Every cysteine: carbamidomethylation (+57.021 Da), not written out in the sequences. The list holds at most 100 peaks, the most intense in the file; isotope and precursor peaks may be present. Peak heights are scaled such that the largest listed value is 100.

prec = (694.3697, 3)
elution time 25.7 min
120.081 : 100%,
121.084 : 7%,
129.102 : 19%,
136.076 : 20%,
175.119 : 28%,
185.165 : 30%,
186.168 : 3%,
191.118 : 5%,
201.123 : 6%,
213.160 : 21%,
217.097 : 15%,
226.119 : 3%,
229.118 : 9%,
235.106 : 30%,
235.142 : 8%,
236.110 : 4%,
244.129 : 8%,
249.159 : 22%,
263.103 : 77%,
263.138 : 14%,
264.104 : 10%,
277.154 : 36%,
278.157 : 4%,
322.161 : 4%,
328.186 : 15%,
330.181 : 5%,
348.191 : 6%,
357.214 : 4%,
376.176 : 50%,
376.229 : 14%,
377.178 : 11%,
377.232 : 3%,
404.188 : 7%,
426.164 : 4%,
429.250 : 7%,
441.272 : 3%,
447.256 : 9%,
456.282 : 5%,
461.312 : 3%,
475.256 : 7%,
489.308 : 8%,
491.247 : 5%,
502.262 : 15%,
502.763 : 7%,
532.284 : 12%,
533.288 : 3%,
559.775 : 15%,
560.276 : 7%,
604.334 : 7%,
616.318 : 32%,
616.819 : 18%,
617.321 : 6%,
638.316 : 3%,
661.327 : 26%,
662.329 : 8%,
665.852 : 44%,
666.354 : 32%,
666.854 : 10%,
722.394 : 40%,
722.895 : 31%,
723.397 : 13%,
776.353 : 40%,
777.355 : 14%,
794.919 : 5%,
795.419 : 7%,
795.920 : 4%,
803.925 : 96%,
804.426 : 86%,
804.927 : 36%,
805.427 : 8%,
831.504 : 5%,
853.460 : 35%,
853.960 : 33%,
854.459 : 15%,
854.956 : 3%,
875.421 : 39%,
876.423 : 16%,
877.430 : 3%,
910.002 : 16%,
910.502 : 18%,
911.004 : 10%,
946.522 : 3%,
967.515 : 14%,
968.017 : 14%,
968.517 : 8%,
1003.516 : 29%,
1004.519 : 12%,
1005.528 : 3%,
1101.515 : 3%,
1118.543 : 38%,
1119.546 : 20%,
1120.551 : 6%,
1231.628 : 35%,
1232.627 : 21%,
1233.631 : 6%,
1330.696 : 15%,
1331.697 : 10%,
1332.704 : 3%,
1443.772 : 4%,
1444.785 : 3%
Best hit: FDLVYLVLDKVDEKNDR (0.99)
Modifications: none | Chemical formula: C94H149N23O30 | Calculated monoisotopic mass: 2080.0841 Da | Precursor error: +1.5 ppm | Share of listed intensity explained: 90% | Backbone bonds with an ion: 15 of 16 | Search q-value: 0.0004
Peak assignments: [(175.12, "y(1)+"), (404.19, "y(3)+"), (532.28, "y(4)+"), (661.33, "y(5)+"), (776.35, "y(6)+"), (875.42, "y(7)+"), (1003.52, "y(8)+"), (502.26, "y(8)++"), (1118.54, "y(9)+"), (559.78, "y(9)++"), (1231.63, "y(10)+"), (616.32, "y(10)++"), (1330.70, "y(11)+"), (665.85, "y(11)++"), (1443.77, "y(12)+"), (722.39, "y(12)++"), (803.93, "y(13)++"), (853.46, "y(14)++"), (910.00, "y(15)++"), (967.52, "y(16)++"), (263.10, "b(2)+"), (475.26, "b(4)+"), (638.32, "b(5)+"), (322.16, "y(5)-H2O++"), (1101.52, "y(9)-NH3+"), (794.92, "y(13)-H2O++"), (795.42, "y(13)-NH3++"), (235.11, "a(2)+"), (348.19, "a(3)+"), (185.17, "internal-LV-CO"), (201.12, "internal-DL-CO"), (213.16, "internal-LV"), (229.12, "internal-DL"), (235.14, "internal-VY-CO"), (244.13, "internal-DK"), (249.16, "internal-YL-CO"), (263.14, "internal-VY"), (277.15, "internal-YL"), (328.19, "internal-DLV"), (357.21, "internal-LDK"), (441.27, "internal-LVLD"), (456.28, "internal-VLDK"), (489.31, "internal-LVYL"), (491.25, "internal-DLVY"), (120.08, "imm(F)"), (136.08, "imm(Y)"), (121.08, "imm(F) iso1"), (186.17, "internal-LV-CO iso1"), (236.11, "a(2)+ iso1"), (264.10, "b(2)+ iso1"), (278.16, "internal-YL iso1"), (502.76, "y(8)++ iso1"), (533.29, "y(4)+ iso1"), (560.28, "y(9)++ iso1"), (616.82, "y(10)++ iso1"), (617.32, "y(10)++ iso2"), (662.33, "y(5)+ iso1"), (666.35, "y(11)++ iso1"), (666.85, "y(11)++ iso2"), (722.90, "y(12)++ iso1"), (723.40, "y(12)++ iso2"), (777.36, "y(6)+ iso1"), (795.92, "y(13)-NH3++ iso1"), (804.43, "y(13)++ iso1"), (804.93, "y(13)++ iso2"), (805.43, "y(13)++ iso3"), (853.96, "y(14)++ iso1"), (854.46, "y(14)++ iso2"), (854.96, "y(14)++ iso3"), (876.42, "y(7)+ iso1"), (877.43, "y(7)+ iso2"), (910.50, "y(15)++ iso1"), (911.00, "y(15)++ iso2"), (968.02, "y(16)++ iso1"), (968.52, "y(16)++ iso2"), (1004.52, "y(8)+ iso1"), (1005.53, "y(8)+ iso2"), (1119.55, "y(9)+ iso1"), (1120.55, "y(9)+ iso2"), (1232.63, "y(10)+ iso1"), (1233.63, "y(10)+ iso2"), (1331.70, "y(11)+ iso1"), (1332.70, "y(11)+ iso2"), (1444.79, "y(12)+ iso1")]

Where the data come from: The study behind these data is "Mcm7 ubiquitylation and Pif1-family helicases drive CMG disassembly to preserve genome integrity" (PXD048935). The sample material stems from Saccharomyces cerevisiae. IgG bead immunoprecipitation from S-phase yeast extracts; SDS-PAGE on 4-12% Bis-Tris gels; each lane cut into 40 slices, trypsin digested (GeLC40); LC-MS/MS on Orbitrap Exploris 480; Scaffold analysis. Sample details: strain: W303 background; material: cell extract immunoprecipitate; time: mid S-phase; extract: IgG immunoprecipitation, gel lane cut into 40 slices. The proteins were cleaved with trypsin. Mass spectrometer used: Orbitrap Exploris 480.